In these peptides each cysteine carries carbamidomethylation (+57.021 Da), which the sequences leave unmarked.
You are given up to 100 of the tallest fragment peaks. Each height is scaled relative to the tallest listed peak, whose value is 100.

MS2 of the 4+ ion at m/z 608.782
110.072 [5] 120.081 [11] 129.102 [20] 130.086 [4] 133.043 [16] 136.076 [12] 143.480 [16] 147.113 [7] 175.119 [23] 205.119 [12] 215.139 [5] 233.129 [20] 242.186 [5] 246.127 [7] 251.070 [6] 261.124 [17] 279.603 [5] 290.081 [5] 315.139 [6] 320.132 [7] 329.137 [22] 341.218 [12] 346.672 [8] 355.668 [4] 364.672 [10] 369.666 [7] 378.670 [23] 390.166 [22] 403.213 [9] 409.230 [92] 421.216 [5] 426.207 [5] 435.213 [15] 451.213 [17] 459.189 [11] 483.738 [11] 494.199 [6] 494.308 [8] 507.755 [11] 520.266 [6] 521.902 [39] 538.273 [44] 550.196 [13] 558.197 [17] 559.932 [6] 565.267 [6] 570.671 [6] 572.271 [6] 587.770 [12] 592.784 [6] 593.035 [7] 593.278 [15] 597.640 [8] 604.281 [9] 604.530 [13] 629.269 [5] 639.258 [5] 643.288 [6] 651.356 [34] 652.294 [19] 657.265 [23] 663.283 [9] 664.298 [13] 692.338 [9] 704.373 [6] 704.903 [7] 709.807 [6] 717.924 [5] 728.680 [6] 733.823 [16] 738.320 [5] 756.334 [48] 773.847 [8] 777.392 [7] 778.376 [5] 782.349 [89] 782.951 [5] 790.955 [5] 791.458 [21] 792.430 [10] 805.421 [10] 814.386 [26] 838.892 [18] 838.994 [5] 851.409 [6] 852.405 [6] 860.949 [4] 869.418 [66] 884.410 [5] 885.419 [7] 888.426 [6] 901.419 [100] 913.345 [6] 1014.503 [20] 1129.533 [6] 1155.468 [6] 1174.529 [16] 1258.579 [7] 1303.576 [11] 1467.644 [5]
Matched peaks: imm. H (110.072); imm. C(cam) (133.043); imm. Y (136.076); y1 (175.119); y3 2+ (205.119); internal-SM[Dioxidation] (251.070); y4-NH3 2+ (261.124); b5 2+ (279.603); internal-EC (290.081); b6-H2O 2+ (320.132); b6 2+ (329.137); b7-H2O 2+ (369.666); b7 2+ (378.670); internal-PYE (390.166); y3 (409.230); b8-H2O 2+ (426.207); b8 2+ (435.213); y7 2+ (451.213); b9 2+ (483.738); b5-CH4SO (494.199); y8 2+ (507.755); y4-H2O (520.266); y12 3+ (521.902); y4 (538.273); internal-PYEC (550.196); b5 (558.197); b10 2+ (565.267); y9 2+ (587.770); precursor-CH4SO 4+ (592.784); precursor-CH4SO 4+ 13C (593.035); precursor-H2O 4+ (604.281); precursor-NH3 4+ (604.530); a6 (629.269); b6-H2O (639.258); y10-H2O 2+ (643.288); y5 (651.356); y10 2+ (652.294); b6 (657.265); internal-PYECI (663.283); b7-CH4SO (692.338); b12 2+ (709.807); y18 3+ (728.680); y11 2+ (733.823); b7-H2O (738.320); b7 (756.334); y12 2+ (782.349); b8-CH4SO (805.421); y6 (814.386); y13 2+ (838.892); b8-H2O (851.409); b8-H2O 13C (852.405); b8 (869.418); y14 2+ (888.426); y7 (901.419); y8 (1014.503); b10 (1129.533); y9 (1174.529); b11 (1258.579); y10 (1303.576)
Top candidate: M[Oxidation]TDGHVVLPYECISM[Dioxidation]IEPHR (0.90)
PTMs: oxidation on M1 and dioxidation on M15; Chemical formula: C103H162N28O34S3; Calculated monoisotopic mass: 2431.0970 Da; Share of listed intensity explained: 76%; Bond coverage: 15 of 19; Organism: Caenorhabditis elegans; Order not shown by the fragments: M1-T2, D3-H5, P18-H19

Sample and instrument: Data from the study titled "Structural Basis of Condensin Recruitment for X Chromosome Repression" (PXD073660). The specimen is from Caenorhabditis elegans. Experimental condition: treatment: BS3 cross-linking; dose: 0.5 mM BS3; extract: in-gel trypsin digest of cross-linked bands. enzyme=trypsin. What were the spectra measured on? Orbitrap Ascend.